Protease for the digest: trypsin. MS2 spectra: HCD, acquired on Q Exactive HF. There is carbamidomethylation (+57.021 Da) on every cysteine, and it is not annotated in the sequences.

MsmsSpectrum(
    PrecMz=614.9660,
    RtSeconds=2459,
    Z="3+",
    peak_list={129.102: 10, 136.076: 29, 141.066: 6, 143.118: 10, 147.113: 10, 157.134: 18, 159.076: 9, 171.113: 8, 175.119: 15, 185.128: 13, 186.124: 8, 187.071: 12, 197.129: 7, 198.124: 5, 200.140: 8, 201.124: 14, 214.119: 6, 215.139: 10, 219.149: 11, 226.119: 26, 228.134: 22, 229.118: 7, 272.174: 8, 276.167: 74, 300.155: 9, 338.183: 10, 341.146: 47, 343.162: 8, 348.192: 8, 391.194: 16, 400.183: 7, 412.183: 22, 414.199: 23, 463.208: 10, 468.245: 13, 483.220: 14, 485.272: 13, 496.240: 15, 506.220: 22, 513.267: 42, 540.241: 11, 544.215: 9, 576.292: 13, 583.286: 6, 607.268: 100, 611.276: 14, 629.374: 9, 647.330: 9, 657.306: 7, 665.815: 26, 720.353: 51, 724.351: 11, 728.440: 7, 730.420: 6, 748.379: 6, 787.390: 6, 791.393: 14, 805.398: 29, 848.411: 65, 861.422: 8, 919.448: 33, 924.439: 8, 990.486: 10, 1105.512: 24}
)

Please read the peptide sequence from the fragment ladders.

Charge 3+ and m/z 614.9660 put the neutral mass of the precursor at 1841.876 Da.

y ladder from the C-terminus, baseline water + proton = 19.018:
y1 175.119: +156.101 = R
y2 276.167: +101.048 = T
y3 391.194: +115.027 = D
y4 506.220: +115.026 = D
y5 607.268: +101.048 = T
y6 720.353: +113.085 = L/I
y7 791.393: +71.040 = A
y8 848.411: +57.018 = G
y9 919.448: +71.037 = A
y10 990.486: +71.038 = A
y11 1105.512: +115.026 = D
End of the y ladder to MH+: 737.37 = residues not identified by this step

b ladder, read from the N-terminal end, beginning with a proton (1.007):
b? 187.071: +186.064 = a gap that fits W, or A + D, or E + G (order open)
b? 300.155: +113.084 = L/I
b? 414.199: +114.044 = N
b? 513.267: +99.068 = V
b? 924.439: +411.172 = residues not identified by this step

The complement of y 1105.512 lies 225.11 from b 513.267: a gap that fits P + Q (order open)

The steps fix [186.064 Da]LNV[225.11 Da]DAAGALTDDTR, where a mass stands for residues that they leave open. Mass does not tell L from I, so L stands for either.

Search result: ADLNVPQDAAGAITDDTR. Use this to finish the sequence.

- AD: calculated 186.064, observed 186.064
- PQ: calculated 225.111, observed 225.11
Total: 1841.876 Da calculated, 1841.876 Da from the precursor.

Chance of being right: 0.99
Assigned peaks: [(159.076, "a2+"), (175.119, "y1+"), (186.124, "int(NV-CO)"), (187.071, "b2+"), (197.129, "int(VP)"), (198.124, "int(PQ-CO)"), (200.140, "int(LN-CO)"), (201.124, "int(DL-CO)"), (214.119, "int(NV)"), (215.139, "int(IT)"), (226.119, "int(PQ)"), (228.134, "int(LN)"), (229.118, "int(DL)"), (276.167, "y2+"), (300.155, "b3+"), (341.146, "int(PQD)"), (343.162, "int(DLN)"), (391.194, "y3+"), (412.183, "int(PQDA)"), (414.199, "b4+"), (483.220, "int(PQDAA)"), (485.272, "a5+"), (496.240, "b5-NH3+"), (506.220, "y4+"), (513.267, "b5+"), (540.241, "int(PQDAAG)"), (607.268, "y5+"), (657.306, "y13-NH3++"), (665.815, "y13++"), (720.353, "y6+"), (791.393, "y7+"), (848.411, "y8+"), (919.448, "y9+"), (924.439, "b9+"), (990.486, "y10+"), (1105.512, "y11+")]
Probable co-eluting peptide: IAYVTGGM(ox)GGIGTAICQR (3+), giving b2+ 185.128, b3+ 348.192, y3+ 463.208, y4+ 576.292, y5+ 647.330, y6+ 748.379, y7+ 805.398